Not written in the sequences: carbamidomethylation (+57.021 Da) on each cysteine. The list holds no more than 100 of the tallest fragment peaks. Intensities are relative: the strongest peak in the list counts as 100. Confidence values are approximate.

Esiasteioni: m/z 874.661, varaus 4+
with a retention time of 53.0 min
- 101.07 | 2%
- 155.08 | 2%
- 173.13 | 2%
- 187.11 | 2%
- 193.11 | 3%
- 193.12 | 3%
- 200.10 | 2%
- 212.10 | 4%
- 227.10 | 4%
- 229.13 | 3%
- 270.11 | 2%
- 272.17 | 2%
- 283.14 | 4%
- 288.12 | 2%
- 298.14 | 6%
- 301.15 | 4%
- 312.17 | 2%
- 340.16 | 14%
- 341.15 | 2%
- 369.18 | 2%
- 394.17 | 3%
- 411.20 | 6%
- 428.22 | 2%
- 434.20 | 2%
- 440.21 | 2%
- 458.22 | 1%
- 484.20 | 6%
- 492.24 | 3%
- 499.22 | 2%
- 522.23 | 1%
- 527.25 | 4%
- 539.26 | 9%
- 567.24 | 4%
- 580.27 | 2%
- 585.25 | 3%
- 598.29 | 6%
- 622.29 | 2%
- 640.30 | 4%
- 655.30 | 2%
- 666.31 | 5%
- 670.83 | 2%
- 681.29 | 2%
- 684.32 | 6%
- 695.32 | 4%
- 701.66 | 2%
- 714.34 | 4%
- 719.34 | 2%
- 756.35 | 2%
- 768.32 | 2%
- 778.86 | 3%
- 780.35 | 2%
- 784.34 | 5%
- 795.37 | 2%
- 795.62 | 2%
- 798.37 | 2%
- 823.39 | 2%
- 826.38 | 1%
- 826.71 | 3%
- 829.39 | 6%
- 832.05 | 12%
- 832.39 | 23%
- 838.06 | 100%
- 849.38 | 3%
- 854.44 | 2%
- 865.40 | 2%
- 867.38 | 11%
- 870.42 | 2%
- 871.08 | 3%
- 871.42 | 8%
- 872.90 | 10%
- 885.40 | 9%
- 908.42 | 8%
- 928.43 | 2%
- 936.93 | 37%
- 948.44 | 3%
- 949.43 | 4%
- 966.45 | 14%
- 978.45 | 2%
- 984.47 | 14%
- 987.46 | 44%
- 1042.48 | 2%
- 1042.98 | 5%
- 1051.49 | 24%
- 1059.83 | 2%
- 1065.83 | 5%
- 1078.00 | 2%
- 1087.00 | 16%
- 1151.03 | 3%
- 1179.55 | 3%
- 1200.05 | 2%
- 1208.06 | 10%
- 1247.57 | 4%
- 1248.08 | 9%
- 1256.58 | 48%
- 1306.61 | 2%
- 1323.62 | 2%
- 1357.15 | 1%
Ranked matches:
#1 VSNPEAGETVPGGQAQTGASTESGRQEWSSTHPR: 0.99
Monoisotopic mass: 3494.6047 Da
Intensity explained: 79%
Bonds covered: 23 of 33
Source protein: Cornulin (CRNN, Q9UBG3)
Protein positions: 390-423
Residues the ladder does not order: V1-S2, P4-E5, G24-E27, W28-H32, P33-R34
Interpreted peaks: immonium Q = 101.07 | int(PG) = 155.08 | b2 = 187.11 | int(QA) = 200.10 | int(NP) = 212.10 | int(PE) = 227.10 | int(GET-18) = 270.11 | y2 = 272.17 | b3-18 = 283.14 | int(GET) = 288.12 | int(PEA) = 298.14 | b3 = 301.15 | int(PGGQ) = 340.16 | int(NPE) = 341.15 | int(PGGQA) = 411.20 | int(PEAGE) = 484.20 | b5 = 527.25 | int(PGGQAQ) = 539.26 | b6-18 = 580.27 | int(PEAGET) = 585.25 | b6 = 598.29 | b7 = 655.30 | y11^2 = 670.83 | y12^2 = 714.34 | a8 = 756.35 | y13^2 = 778.86 | b8 = 784.34 | y14^2 = 829.39 | y24^3 = 838.06 | b9-18 = 867.38 | y7 = 870.42 | y25^3 = 871.08 | y25^3+i = 871.42 | y15^2 = 872.90 | b9 = 885.40 | y16^2 = 908.42 | y17-17^2 = 928.43 | y17^2 = 936.93 | b10-18 = 966.45 | y18-18^2 = 978.45 | b10 = 984.47 | y18^2 = 987.46 | y19-18^2 = 1042.48 | y19-17^2 = 1042.98 | y19^2 = 1051.49 | y31^3 = 1065.83 | y20-18^2 = 1078.00 | y20^2 = 1087.00 | y21^2 = 1151.03 | y22^2 = 1179.55 | y23^2 = 1208.06 | y24-18^2 = 1247.57 | y24-17^2 = 1248.08 | y24^2 = 1256.58 | b14 = 1323.62

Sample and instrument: Material from Homo sapiens was analysed. Conditions of this sample: material: saliva; clinical group: healthy; fraction: 6. Dissociation method: HCD.